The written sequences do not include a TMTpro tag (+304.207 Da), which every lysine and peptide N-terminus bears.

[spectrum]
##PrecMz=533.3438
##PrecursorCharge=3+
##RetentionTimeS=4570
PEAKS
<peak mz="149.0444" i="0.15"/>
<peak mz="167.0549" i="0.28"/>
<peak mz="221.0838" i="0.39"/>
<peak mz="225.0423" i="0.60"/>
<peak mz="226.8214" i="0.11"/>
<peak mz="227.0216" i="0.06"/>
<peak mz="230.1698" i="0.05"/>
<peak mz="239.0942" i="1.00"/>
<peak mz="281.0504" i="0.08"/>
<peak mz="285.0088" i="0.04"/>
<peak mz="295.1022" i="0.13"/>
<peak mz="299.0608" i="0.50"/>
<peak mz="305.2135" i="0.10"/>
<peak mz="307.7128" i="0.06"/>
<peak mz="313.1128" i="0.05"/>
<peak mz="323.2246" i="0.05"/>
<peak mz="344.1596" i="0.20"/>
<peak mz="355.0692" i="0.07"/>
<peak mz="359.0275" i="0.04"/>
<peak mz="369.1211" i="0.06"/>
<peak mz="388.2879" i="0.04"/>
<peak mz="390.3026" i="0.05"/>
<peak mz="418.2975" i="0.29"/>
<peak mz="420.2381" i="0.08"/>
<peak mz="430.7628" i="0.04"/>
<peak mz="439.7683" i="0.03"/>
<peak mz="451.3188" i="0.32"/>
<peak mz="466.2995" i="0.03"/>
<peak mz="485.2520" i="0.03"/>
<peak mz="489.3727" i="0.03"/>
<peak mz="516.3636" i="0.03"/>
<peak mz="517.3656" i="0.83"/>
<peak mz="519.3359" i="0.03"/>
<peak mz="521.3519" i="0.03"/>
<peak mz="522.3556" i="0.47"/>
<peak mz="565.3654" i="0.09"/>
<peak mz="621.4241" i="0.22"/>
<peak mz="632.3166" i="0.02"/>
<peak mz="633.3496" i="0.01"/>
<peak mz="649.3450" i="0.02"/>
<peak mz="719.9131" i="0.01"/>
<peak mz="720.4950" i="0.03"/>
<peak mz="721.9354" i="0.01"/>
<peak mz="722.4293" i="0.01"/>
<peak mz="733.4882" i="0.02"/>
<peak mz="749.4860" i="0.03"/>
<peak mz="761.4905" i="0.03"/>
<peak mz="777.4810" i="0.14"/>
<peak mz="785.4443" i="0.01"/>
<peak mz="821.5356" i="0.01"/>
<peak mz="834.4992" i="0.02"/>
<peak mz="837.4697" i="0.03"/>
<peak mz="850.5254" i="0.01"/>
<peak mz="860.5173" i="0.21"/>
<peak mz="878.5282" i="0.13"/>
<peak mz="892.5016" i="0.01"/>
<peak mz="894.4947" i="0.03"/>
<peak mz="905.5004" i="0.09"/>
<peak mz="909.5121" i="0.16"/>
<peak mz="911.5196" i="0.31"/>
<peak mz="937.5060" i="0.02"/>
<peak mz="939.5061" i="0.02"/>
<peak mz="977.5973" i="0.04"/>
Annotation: 305.2135 = intact tag | 390.3026 = a1 | 418.2975 = b1 | 451.3188 = y1 | 489.3727 = a2 | 517.3656 = b2 | 522.3556 = y2 | 621.4241 = y3 | 720.4950 = y4 | 749.4860 = a4 | 777.4810 = b4 | 821.5356 = y5 | 860.5173 = b5-H2O | 878.5282 = b5 | 977.5973 = b6
Top hit: LVPYTVVAK
ID confidence: 0.99
Modified residues: only the fixed ones
Molecular formula: C64[13C]14H130N12[15N]4O18
Theoretical neutral mass: 1597.0100 Da
Error: -0.3 ppm
Cleavages seen: 7 of 8
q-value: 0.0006
Protein match: Chaperone protein DnaK (dnaK, Q6MNF8)
Organism: Bdellovibrio bacteriovorus
Order not shown by the fragments: P3-Y4

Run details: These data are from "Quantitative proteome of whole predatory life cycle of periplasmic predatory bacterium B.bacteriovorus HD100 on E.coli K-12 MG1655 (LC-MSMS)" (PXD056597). The sample analysed here came from Bdellovibrio bacteriovorus HD100. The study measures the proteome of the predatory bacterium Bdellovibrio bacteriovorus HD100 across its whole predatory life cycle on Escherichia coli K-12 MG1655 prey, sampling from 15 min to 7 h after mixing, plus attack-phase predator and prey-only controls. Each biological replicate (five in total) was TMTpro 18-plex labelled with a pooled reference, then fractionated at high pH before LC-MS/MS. Recorded for this sample: strain: HD100 and K-12 MG1655; material: cell pellet; genotype: wild type; medium: Ca/HEPES buffer. Peptides were generated by digestion with trypsin. The spectra were recorded on Orbitrap Fusion Lumos.